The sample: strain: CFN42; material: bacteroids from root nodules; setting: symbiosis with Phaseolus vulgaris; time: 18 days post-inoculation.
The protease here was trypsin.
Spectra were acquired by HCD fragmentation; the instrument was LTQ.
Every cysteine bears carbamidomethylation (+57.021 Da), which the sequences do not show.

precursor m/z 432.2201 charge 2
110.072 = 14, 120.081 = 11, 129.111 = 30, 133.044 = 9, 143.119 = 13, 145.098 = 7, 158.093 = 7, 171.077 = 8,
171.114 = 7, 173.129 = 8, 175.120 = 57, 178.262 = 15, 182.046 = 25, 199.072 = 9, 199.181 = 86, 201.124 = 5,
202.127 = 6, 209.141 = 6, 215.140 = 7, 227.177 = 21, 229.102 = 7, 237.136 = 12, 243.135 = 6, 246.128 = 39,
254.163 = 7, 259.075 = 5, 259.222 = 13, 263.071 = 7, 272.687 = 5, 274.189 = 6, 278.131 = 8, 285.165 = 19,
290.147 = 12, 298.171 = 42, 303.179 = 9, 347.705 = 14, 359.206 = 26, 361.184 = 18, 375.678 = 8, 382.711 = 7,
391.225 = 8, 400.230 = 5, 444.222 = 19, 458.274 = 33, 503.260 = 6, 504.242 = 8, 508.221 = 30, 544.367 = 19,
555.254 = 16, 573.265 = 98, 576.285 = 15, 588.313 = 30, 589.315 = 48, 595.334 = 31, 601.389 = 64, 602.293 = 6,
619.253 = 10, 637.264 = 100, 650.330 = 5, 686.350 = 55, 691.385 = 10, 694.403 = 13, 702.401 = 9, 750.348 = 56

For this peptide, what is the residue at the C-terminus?
Arginine, symbol R.

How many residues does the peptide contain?
Its length is 7 residues.

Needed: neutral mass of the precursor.
862.426 Da = 2 × (m/z − 1.00728).

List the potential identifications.
1. ILEM[Oxidation]ADR | 99%

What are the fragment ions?
175.120 -> y1, 290.147 -> y2, 361.184 -> y3, 508.221 -> y4, 637.264 -> y5, 750.348 -> y6, 375.678 -> y6++, 227.177 -> b2, 503.260 -> b4, 158.093 -> y1-NH3, 444.222 -> y4-CH4SO, 573.265 -> y5-CH4SO, 619.253 -> y5-H2O, 686.350 -> y6-CH4SO, 199.181 -> a2

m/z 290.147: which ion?
Peak at m/z 290.147, assigned y2: the last 2 residues (DR), charge 1+.

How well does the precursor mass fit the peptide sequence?
m/z calculated: 432.2182. Resulting error: +4.4 ppm.

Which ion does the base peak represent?
The identity of the m/z 637.264 peak is y5: the last 5 residues (EMADR), charge 1+.

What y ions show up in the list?
y1, y2, y3, y4, y5 and y6.